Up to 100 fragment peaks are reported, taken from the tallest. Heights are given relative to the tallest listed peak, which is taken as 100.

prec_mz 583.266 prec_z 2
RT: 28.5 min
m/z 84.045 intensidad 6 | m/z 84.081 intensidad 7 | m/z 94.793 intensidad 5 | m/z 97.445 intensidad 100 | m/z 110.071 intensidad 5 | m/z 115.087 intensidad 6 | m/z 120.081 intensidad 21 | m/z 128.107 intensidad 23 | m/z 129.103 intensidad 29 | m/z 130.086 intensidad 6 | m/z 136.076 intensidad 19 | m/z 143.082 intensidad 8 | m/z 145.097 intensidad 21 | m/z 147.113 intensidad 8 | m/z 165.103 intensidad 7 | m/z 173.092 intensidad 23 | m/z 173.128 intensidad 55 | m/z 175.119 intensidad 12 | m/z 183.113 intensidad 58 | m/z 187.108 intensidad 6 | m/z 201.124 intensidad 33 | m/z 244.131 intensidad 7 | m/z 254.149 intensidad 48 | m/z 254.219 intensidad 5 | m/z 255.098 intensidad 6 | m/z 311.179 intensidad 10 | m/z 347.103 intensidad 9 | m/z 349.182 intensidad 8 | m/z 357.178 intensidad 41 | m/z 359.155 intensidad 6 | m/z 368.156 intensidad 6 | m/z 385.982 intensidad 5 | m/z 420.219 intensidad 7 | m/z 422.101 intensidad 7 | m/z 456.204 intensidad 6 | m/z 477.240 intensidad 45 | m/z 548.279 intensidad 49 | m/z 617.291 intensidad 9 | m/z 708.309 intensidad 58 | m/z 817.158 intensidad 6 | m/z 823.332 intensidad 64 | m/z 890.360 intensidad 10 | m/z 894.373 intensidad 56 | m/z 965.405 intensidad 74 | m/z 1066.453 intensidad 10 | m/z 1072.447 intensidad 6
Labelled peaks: 175.119 is y1, 349.182 is y3, 420.219 is y4, 477.240 is y5, 548.279 is y6, 708.309 is y7, 823.332 is y8, 894.373 is y9, 965.405 is y10, 1066.453 is y11, 201.124 is b2, 183.113 is b2-18, 254.149 is b3-18, 173.128 is a2, 115.087 is AA-28 internal, 143.082 is AA internal, 145.097 is TA-28 internal, 173.092 is TA internal, 244.131 is TAA internal, 347.103 is ADC[Carbamidomethyl] internal, 359.155 is TAAD internal
Top candidate: VTAADC[Carbamidomethyl]AGASSR (0.99)
Monoisotopic mass: 1164.5193 Da | From protein: Proline rich 36 (Prr36, E9PV26) | Measured neutral mass: 1164.517 Da | Stretches of unproven order: none

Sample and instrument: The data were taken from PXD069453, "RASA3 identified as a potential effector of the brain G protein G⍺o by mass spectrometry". The biological source of the sample is Mus musculus. Whole brain lysate pretreated with GDP or GTPγS; anti-Gαo or control IgG crosslinked-bead IP; short SDS-PAGE gel plug, in-gel trypsin digestion; nanoACQUITY UPLC C18, Q Exactive Plus DDA HCD. Sample details: material: whole brain lysate immunoprecipitate; treatment: anti-Gαo IP, GDP; dose: 100 µM nucleotide; extract: gel plug in-gel tryptic digest. Digestion enzyme: trypsin. Measured on Q Exactive Plus (HCD).